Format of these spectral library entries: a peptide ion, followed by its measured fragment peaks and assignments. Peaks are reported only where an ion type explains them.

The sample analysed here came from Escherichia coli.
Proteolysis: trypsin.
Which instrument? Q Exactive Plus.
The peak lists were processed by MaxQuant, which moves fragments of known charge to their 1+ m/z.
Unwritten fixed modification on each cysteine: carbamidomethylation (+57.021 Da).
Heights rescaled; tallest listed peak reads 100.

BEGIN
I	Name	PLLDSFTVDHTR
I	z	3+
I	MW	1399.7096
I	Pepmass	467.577
Product m/z|Abund|annotation
110.072|6|immonium H
120.081|55|immonium F
175.120|4|y_1
183.149|100|a_2
201.124|7|internal TV
207.114|12|y_3 2+
211.144|35|b_2
229.118|6|internal LD
276.167|12|y_2
314.166|5|y_5 2+
316.152|5|internal LDS
364.690|6|y_6 2+
413.226|54|y_3
438.222|6|y_7 2+
439.252|10|b_4
526.289|6|b_5
528.254|74|y_4
530.245|3|y_9-H2O 2+
627.320|54|y_5
652.337|11|y_11 2+
673.353|4|b_6
710.357|3|y_6-H2O
728.369|66|y_6
875.440|13|y_7
962.469|39|y_8
1059.485|4|y_9-H2O
1077.496|24|y_9
1190.576|33|y_10
1400.717|25|prec
END
Confidence: 99%

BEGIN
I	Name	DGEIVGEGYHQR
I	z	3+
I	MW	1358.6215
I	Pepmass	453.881
Product m/z|Abund|annotation
102.055|40|immonium E
110.072|43|immonium H
136.076|28|immonium Y
173.056|28|b_2
175.119|34|y_1
302.098|46|b_3
330.664|19|y_5 2+
395.186|11|y_6 2+
440.239|13|y_3
660.319|34|y_5
846.384|100|y_7
945.455|77|y_8
END
Confidence: 99%

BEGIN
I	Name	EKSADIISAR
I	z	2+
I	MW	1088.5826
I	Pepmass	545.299
Product m/z|Abund|annotation
240.134|53|b_2-H2O
333.188|20|y_3
446.272|11|y_4
559.359|14|y_5
626.319|9|b_6-H2O
674.375|15|y_6
832.449|100|y_8
END
Confidence: 99%